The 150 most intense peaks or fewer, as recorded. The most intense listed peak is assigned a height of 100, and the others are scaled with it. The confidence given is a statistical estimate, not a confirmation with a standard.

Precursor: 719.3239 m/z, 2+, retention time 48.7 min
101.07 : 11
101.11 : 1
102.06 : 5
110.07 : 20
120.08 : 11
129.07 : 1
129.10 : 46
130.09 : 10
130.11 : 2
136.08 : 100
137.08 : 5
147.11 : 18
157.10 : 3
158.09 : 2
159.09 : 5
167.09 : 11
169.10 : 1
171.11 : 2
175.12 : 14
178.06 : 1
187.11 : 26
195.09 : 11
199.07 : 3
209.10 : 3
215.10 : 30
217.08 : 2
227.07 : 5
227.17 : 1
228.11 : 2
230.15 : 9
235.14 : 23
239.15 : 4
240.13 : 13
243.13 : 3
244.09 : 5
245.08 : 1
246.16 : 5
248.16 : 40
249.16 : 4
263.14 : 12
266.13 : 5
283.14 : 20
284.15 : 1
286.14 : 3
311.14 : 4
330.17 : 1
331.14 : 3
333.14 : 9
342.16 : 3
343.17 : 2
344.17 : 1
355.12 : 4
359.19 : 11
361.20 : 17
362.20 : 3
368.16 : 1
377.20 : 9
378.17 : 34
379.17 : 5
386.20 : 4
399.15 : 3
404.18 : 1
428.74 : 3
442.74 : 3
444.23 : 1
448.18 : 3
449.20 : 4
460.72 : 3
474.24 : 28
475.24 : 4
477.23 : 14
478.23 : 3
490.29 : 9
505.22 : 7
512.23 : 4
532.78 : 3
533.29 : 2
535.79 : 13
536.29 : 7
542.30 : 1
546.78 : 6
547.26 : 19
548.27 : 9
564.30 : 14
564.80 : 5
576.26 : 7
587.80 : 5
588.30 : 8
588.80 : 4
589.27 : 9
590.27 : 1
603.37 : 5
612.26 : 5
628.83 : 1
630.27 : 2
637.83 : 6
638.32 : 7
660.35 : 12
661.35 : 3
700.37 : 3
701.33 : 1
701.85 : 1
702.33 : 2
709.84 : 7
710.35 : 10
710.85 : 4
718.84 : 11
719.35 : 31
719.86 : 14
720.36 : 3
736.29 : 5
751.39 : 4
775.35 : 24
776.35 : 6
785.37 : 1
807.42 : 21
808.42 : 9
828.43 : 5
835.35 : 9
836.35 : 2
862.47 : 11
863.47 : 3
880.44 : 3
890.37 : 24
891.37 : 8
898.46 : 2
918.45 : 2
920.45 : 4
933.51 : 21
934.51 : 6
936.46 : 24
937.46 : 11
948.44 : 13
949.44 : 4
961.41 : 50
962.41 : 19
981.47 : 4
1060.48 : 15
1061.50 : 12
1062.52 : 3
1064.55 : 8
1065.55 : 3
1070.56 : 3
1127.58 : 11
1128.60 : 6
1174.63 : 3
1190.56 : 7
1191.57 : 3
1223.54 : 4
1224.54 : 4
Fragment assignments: 136.08 immonium Y, 961.41 y9, 378.17 b3, 215.10 b2, 474.24 y5, 187.11 a2, 775.35 y7, 890.37 y8, 962.41 y9 13C, 1060.48 y10, 175.12 y1, 589.27 y6, 891.37 y8 13C, 776.35 y7 13C, 137.08 immonium Y 13C, 379.17 b3 13C, 246.16 y2, 159.09 immonium W, 1224.54 y11 13C, 449.20 int. YVAD, 1223.54 y11, 286.14 int. VAD, 158.09 y1-NH3, 343.17 y3-NH3, 590.27 y6 13C
Proposed peptide: DVYVADWDGGNAR (near certain)
Modifications: none
Molecular formula: C62H88N18O22
Calculated monoisotopic mass: 1436.6321 Da
Matched intensity: 32%
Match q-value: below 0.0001
From protein: Tol-Pal system protein TolB (tolB, Q1D0D0)
Location: 178-190
Organism: Myxococcus xanthus
Observed mass: 1436.633 Da
Residues whose order the peaks leave open: D1-V2, G9-N11
Likely also present: YFGHAC(cam)VLLETK [z=2] - 147.11 y1, 248.16 y2, 311.14 b2, 368.16 b3, 377.20 y3, 490.29 y4, 505.22 b4, 576.26 b5, 603.37 y5, 736.29 b6, 835.35 b7, 862.47 y7, 933.51 y8, 948.44 b8, 1070.56 y9, 1127.58 y10, 1190.56 b10

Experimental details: Taxonomy: Myxococcus xanthus DK 1622. Conditions of this sample: strain: DK1622 derivative. The digest was prepared with trypsin. Data acquired on Q Exactive.